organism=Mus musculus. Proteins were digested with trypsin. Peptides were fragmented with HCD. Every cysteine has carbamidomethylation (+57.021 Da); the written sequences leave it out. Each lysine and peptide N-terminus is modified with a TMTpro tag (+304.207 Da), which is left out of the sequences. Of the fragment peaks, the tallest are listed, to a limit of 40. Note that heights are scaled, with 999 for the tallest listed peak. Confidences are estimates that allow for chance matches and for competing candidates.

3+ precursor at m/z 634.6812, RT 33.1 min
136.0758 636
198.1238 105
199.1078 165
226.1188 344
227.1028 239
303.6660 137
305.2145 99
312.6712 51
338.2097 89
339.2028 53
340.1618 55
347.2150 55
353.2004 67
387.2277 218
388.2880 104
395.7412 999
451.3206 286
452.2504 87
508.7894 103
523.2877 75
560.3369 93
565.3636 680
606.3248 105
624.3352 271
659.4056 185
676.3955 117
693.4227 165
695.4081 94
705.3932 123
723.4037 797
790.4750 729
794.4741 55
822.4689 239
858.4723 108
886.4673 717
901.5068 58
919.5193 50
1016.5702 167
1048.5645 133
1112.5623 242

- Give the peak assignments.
  136.0758 (immonium Y); 198.1238 (internal-PQ-CO); 199.1078 (internal-PE-CO); 226.1188 (internal-PQ); 227.1028 (internal-PE); 305.2145 (whole tag); 340.1618 (internal-PQN); 347.2150 (y3²⁺); 387.2277 (y4-NH3²⁺); 395.7412 (y4²⁺); 451.3206 (y1); 452.2504 (b1); 508.7894 (y6²⁺); 523.2877 (b2); 560.3369 (b3-CH4SO); 565.3636 (y2); 606.3248 (b3-H2O); 624.3352 (b3); 659.4056 (b4-CH4SO); 676.3955 (y3-NH3); 693.4227 (y3); 695.4081 (a4); 705.3932 (b4-H2O); 723.4037 (b4); 790.4750 (y4); 822.4689 (b5-CH4SO); 858.4723 (a5); 886.4673 (b5); 901.5068 (y5-H2O); 919.5193 (y5); 1016.5702 (y6); 1048.5645 (b7-CH4SO); 1112.5623 (b7)

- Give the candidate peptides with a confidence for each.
  M[Oxidation]ATVYPEPQNK (secure)